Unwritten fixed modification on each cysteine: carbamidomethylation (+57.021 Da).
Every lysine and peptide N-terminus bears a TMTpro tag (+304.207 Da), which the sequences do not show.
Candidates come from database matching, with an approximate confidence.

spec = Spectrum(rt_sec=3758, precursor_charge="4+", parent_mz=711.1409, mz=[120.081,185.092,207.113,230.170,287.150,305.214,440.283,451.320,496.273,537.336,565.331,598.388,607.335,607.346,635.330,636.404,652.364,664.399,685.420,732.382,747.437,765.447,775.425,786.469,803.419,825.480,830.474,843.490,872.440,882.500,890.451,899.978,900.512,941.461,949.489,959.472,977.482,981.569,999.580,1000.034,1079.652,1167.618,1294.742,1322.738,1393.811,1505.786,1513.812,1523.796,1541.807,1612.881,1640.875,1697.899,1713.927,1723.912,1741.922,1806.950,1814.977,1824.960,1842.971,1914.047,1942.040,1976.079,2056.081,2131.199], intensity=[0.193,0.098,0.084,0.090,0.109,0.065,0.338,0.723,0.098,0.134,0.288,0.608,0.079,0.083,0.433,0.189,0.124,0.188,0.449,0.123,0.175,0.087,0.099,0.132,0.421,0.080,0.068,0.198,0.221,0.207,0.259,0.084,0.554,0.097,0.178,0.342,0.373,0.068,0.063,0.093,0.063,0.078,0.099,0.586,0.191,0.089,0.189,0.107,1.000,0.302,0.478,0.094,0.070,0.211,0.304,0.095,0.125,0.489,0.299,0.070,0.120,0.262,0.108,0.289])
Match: FRPSFPASSPYVTTVGGTSFK (99%)
Formula: C120[13C]14H203N27[15N]4O36
Calculated mass: 2840.5358 Da
Share of listed intensity explained: 53%
Cleavages seen: 10 of 20
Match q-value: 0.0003
Species: Rattus norvegicus
Observed mass: 2840.534 Da
Residues whose order the peaks leave open: F1-Y11
Ions assigned: {"y1": 451.320, "y2": 598.388, "y3": 685.420, "y4": 786.469, "y5": 843.490, "y6": 900.512, "y7": 999.580, "b11": 1541.807, "b12": 1640.875, "b13": 1741.922, "b14": 1842.971, "b15": 1942.040, "b16^2": 1000.034, "b17": 2056.081, "y5-H2O": 825.480, "y6-H2O": 882.500, "y7-H2O": 981.569, "b11-H2O": 1523.796, "b13-H2O": 1723.912, "b14-H2O": 1824.960, "a11": 1513.812, "a12": 1612.881, "a13": 1713.927, "a14": 1814.977, "a15": 1914.047, "int. PS": 185.092, "imm. F": 120.081, "tag ion": 305.214}

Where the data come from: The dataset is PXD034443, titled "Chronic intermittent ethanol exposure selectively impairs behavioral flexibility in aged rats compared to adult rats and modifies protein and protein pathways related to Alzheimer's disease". Origin (species): Rattus norvegicus. The sample: material: hippocampus; time: young adult (8 weeks old at start); tmt mix: ethanol gavage and water gavage rats; fraction: 21. The protease here was trypsin. The data come from Q Exactive HF.